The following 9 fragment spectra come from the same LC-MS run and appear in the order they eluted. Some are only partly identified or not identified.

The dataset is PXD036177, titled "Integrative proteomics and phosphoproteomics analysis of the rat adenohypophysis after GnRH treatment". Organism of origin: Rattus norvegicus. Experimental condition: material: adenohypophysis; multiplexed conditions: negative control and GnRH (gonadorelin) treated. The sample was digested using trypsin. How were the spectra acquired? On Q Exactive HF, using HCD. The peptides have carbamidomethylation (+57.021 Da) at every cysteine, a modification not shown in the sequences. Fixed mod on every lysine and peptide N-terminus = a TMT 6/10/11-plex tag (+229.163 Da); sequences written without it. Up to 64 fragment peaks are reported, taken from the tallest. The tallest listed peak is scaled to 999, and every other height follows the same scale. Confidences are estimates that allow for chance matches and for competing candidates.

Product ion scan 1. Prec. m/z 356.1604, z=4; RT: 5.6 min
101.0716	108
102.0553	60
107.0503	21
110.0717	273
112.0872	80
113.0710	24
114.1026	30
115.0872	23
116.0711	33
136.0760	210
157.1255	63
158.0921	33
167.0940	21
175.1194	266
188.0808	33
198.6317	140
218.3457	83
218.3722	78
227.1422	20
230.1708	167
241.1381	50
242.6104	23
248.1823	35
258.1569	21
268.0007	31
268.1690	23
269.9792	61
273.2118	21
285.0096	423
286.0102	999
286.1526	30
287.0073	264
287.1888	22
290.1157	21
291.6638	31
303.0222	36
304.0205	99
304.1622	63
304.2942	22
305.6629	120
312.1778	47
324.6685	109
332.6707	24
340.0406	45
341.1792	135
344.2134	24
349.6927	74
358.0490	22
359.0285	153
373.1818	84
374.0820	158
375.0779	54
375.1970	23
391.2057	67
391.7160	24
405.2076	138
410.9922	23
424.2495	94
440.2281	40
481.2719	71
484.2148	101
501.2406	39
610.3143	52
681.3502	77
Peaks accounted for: none made
Interpretation: not identified

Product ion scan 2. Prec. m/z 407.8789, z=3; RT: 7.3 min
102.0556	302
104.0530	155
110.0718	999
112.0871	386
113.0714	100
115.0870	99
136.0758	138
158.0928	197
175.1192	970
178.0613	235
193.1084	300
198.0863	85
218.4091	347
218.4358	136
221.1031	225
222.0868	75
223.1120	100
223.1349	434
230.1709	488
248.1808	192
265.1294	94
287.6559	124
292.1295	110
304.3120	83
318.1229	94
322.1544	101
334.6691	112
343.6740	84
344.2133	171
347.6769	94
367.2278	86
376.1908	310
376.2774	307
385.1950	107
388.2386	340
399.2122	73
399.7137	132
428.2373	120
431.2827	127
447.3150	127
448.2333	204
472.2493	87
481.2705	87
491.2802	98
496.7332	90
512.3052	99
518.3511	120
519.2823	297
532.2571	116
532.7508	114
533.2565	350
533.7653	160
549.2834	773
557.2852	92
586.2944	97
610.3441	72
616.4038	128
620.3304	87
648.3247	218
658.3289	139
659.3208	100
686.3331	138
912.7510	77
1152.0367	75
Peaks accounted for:
175.1192: y1 +R
223.1349: y3²⁺ +NR
287.6559: y4²⁺ +E
388.2386: b2 +TG
519.2823: b3 +M
648.3247: b4 +E
158.0928: y1-NH3
428.2373: y3-NH3
557.2852: y4-NH3
491.2802: a3
620.3304: a4
102.0556: immonium E
104.0530: immonium M
112.0871: immonium R-NH3
230.1709: tag ion
Interpretation: TGMEENRR
Conf.: moderate

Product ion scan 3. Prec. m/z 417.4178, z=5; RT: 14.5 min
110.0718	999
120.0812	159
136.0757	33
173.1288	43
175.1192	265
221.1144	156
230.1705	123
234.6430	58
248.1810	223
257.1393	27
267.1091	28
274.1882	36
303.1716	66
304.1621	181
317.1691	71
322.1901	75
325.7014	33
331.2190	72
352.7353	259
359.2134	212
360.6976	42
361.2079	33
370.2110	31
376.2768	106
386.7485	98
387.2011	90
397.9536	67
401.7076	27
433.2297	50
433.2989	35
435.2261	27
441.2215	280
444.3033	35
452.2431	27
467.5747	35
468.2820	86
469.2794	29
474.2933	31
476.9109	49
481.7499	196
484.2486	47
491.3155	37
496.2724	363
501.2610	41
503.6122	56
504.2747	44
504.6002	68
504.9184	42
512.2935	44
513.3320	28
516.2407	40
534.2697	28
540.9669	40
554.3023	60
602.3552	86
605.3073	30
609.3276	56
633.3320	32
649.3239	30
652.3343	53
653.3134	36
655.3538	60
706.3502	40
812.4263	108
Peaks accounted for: none made
Interpretation: unidentified

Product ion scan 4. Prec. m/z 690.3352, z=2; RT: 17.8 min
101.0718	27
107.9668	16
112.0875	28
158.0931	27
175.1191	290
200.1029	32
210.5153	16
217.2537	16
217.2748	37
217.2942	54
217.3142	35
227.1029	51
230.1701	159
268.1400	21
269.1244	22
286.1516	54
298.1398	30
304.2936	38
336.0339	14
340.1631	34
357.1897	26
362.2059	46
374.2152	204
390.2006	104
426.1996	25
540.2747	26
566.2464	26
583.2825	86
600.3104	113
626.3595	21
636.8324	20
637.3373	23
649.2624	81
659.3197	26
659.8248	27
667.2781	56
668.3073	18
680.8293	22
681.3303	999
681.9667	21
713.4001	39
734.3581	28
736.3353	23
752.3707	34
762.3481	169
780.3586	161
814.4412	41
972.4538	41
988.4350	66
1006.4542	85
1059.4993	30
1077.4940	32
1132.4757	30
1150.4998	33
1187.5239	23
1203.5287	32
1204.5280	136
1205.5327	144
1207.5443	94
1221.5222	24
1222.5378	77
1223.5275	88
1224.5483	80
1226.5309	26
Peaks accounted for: none made
Interpretation: unidentified

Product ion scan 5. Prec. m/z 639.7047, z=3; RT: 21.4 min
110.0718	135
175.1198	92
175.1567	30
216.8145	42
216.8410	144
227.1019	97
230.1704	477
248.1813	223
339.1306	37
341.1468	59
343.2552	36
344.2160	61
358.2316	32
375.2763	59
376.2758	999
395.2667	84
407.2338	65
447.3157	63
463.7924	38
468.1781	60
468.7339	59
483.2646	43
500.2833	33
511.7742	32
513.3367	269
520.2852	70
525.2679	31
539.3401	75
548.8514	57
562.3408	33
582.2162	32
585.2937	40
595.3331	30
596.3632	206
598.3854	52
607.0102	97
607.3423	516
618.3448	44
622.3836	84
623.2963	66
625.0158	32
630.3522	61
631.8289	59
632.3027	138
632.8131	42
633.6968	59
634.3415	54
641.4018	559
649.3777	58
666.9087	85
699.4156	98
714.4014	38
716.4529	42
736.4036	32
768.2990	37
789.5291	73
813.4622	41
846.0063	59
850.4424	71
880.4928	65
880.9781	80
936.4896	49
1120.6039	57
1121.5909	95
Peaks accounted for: none made
Interpretation: no confident match

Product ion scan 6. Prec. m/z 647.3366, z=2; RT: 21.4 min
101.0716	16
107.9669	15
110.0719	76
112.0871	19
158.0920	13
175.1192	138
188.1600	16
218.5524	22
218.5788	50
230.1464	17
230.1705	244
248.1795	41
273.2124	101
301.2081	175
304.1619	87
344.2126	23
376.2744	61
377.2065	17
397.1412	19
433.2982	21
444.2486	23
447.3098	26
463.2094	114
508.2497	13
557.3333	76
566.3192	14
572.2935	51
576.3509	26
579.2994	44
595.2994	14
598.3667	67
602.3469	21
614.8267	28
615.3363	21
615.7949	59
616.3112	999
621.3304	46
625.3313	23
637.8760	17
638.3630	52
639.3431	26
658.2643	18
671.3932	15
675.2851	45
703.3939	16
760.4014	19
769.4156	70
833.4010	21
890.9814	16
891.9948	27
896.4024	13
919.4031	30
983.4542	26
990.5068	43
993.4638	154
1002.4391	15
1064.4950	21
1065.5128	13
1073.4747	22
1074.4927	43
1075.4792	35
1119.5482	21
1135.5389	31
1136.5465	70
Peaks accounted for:
175.1192: y1 +R
304.1619: y2 +E
896.4024: y8
993.4638: y9 +P
301.2081: b1 +A
602.3469: b4 +PGF
703.3939: b5 +T
990.5068: b8 +GTE
1119.5482: b9 +E
158.0920: y1-NH3
675.2851: y6-NH3
273.2124: a1
112.0871: immonium R-NH3
230.1705: tag ion
Interpretation: APGFTGTEER
Conf.: high

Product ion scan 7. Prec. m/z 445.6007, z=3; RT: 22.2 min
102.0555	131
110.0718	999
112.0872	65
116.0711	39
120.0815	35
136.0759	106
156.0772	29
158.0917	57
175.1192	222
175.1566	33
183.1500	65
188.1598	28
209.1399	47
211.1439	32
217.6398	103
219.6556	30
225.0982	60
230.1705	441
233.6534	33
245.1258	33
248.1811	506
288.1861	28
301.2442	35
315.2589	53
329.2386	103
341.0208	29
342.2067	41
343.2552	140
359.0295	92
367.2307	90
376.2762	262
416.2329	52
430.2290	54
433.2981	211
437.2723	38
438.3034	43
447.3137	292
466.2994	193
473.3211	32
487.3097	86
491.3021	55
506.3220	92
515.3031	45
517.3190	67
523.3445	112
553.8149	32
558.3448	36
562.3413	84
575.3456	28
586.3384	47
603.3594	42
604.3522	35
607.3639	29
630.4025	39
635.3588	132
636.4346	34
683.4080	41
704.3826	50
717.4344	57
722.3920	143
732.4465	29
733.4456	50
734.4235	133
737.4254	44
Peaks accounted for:
175.1192: y1 +R
604.3522: y5
517.3190: b2 +MR
630.4025: b3 +L
158.0917: y1-NH3
586.3384: y5-H2O
112.0872: immonium R-NH3
230.1705: tag ion
Interpretation: MRLTSSVRR
Conf.: very low

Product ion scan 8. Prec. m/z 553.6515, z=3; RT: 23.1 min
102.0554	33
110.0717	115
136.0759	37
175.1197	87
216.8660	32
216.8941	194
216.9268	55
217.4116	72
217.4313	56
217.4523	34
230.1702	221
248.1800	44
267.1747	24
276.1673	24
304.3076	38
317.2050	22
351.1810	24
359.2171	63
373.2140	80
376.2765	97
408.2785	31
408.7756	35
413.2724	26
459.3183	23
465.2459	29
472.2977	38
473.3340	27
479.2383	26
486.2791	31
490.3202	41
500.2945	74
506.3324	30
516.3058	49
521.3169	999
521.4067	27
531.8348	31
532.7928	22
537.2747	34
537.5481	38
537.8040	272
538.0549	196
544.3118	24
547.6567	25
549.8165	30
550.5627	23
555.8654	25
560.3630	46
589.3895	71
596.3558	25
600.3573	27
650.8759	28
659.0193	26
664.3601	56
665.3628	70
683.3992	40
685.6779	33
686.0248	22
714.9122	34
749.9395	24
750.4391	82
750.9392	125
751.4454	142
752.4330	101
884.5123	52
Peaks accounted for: none made
Interpretation: unassigned

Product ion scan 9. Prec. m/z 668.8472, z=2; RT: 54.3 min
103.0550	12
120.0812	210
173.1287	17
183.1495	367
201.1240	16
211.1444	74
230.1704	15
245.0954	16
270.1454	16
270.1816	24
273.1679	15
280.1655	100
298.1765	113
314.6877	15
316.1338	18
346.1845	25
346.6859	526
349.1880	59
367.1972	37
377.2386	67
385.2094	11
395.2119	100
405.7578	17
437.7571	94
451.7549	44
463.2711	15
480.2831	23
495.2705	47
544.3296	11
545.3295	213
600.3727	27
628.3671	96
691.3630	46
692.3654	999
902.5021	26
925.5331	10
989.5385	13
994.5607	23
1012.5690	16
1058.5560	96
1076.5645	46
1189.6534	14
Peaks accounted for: none made
Interpretation: unknown